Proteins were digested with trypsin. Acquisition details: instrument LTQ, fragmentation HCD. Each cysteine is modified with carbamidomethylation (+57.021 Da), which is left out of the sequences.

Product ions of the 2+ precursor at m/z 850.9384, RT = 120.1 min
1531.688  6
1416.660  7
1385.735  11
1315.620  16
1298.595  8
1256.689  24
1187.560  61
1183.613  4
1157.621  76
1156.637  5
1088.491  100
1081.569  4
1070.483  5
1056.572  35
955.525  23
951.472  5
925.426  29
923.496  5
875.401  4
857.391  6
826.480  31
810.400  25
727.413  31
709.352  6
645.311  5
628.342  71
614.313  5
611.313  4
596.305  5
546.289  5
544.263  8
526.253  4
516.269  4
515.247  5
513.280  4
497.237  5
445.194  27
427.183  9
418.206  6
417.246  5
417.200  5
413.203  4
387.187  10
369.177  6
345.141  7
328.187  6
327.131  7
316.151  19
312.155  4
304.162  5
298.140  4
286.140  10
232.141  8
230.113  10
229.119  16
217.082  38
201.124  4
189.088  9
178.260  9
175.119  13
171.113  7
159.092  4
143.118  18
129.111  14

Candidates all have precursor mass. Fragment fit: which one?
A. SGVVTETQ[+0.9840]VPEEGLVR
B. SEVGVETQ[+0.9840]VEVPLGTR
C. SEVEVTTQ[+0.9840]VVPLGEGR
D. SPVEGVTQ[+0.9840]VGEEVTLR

C

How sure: near certain
Matched peaks: {"1157.62": "y11", "628.34": "y6", "217.08": "b2", "1056.57": "y10", "826.48": "y8", "727.41": "y7", "445.19": "b4", "1256.69": "y12", "955.53": "y9", "316.15": "b3", "143.12": "int(LG-CO)", "229.12": "int(EV)", "175.12": "y1", "1385.74": "y13", "427.18": "b4-H2O", "189.09": "a2", "544.26": "b5", "232.14": "y2", "171.11": "int(LG)", "418.21": "y4", "328.19": "int(VEV)", "857.39": "b8-H2O", "645.31": "b6", "417.20": "a4", "526.25": "b5-H2O", "513.28": "y5-H2O", "298.14": "b3-H2O", "201.12": "int(VT)", "875.40": "b8", "516.27": "a5", "611.31": "y6-NH3"}